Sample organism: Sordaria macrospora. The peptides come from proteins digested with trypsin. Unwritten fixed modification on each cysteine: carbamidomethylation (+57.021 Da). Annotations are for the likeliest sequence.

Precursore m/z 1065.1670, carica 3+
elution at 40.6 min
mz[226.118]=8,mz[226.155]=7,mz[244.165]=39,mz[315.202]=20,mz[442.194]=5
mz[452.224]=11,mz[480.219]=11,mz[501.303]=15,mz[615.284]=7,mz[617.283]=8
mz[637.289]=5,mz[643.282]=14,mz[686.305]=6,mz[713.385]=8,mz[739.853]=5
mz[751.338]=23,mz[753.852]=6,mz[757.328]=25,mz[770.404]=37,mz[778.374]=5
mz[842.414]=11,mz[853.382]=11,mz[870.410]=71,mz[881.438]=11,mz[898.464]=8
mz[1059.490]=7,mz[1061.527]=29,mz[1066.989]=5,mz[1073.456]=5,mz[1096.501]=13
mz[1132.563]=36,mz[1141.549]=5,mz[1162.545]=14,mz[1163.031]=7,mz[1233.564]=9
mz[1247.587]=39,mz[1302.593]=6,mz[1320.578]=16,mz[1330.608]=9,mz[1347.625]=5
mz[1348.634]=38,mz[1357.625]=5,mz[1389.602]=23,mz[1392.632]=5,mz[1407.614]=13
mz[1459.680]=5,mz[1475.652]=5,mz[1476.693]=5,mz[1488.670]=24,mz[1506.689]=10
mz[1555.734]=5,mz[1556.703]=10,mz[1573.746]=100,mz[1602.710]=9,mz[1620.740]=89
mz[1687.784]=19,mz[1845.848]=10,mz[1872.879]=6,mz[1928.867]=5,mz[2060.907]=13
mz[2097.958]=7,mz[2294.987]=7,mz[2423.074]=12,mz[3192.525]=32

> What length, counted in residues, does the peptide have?
It contains 29 residues.

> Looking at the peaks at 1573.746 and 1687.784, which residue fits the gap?
A difference of 114.038 is observed; it matches asparagine (N), residue mass 114.043.

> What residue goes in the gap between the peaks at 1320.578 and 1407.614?
The residue mass of serine (S) is 87.032, which matches the gap of 87.036.

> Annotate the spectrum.
ion	m/z
y2	244.17
y3	315.20
y5	501.30
y7	713.39
y8	770.40
y9	898.46
y10	1061.53
y11	1132.56
y12	1247.59
y13	1348.63
y14	1476.69
y15	1573.75
y16	1687.78
y20	2097.96
y22²⁺	1162.55
y25²⁺	1357.63
b4	480.22
b5	643.28
b6	757.33
b7	870.41
b9	1096.50
b10	1233.56
b10²⁺	617.28
b11	1320.58
b12	1407.61
b13	1506.69
b13²⁺	753.85
b14	1620.74
b16	1845.85
b19²⁺	1066.99
b27²⁺	1475.65
y2-H2O	226.16
y9-NH3	881.44
y12-H2O²⁺	615.28
y13-H2O	1330.61
y14-NH3	1459.68
y15-H2O	1555.73
y15-NH3	1556.70
y15-H2O²⁺	778.37
b7-NH3	853.38
b11-H2O	1302.59
b12-H2O	1389.60
b13-H2O	1488.67
b14-H2O	1602.71
b17-H2O	1928.87
a4	452.22
a7	842.41
precursor-NH3³⁺	1059.49
PQ internal	226.12
PQTN(+0.98) internal	442.19
PEHSSV internal	637.29

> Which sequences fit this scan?
  IDNHYNIPEHSSVNPQTN(+0.98)AYQGPDSVAPK, very strong, 99%

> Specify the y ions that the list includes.
y2, y3, y5, y7, y8, y9, y10, y11, y12, y13, y14, y15, y16, y20, y22 and y25.